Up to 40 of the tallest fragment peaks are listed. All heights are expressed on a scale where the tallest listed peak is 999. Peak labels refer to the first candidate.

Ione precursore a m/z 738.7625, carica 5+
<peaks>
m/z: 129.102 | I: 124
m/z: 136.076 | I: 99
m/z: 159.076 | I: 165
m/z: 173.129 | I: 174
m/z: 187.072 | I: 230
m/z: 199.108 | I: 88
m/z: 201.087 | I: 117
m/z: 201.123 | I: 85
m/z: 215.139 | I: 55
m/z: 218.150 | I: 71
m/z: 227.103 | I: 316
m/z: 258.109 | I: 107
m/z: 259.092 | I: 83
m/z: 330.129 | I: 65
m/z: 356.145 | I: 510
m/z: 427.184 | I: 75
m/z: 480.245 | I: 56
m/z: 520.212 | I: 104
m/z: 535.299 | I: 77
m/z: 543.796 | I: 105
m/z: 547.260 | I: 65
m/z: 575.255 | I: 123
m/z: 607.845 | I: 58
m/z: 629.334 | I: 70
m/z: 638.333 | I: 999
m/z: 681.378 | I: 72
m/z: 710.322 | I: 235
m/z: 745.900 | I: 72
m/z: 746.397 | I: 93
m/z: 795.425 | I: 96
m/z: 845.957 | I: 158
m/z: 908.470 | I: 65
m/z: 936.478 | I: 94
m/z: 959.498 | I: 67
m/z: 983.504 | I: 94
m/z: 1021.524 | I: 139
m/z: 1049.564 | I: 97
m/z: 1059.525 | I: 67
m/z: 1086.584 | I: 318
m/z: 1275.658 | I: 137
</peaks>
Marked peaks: 159.076 = a2 | 187.072 = b2 | 258.109 = b3 | 330.129 = int. AEE | 535.299 = y5 | 543.796 = y10^2+ | 607.845 = y11^2+ | 681.378 = y12^2+ | 745.900 = y13^2+ | 746.397 = y13^2+ isotope | 845.957 = y15^2+ | 1086.584 = y10
Candidate: DAAEELNASSRPQTWDEVTVEFKPGLFHGVGFR
Posterior probability: 0.90
Modifications: none
Molecular formula: C165H245N45O52
Precursor error: -4.0 ppm
Backbone bonds with an ion: 8 of 32
Protein match: G-protein coupled receptor-associated sorting protein 2 (GPRASP2, Q96D09)
Order not shown by the fragments: D1-A2, E4-V18, T19-V20, P24-H28, G29-R33

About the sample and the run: Source organism: Homo sapiens. The protease here was trypsin. Fragmented using HCD.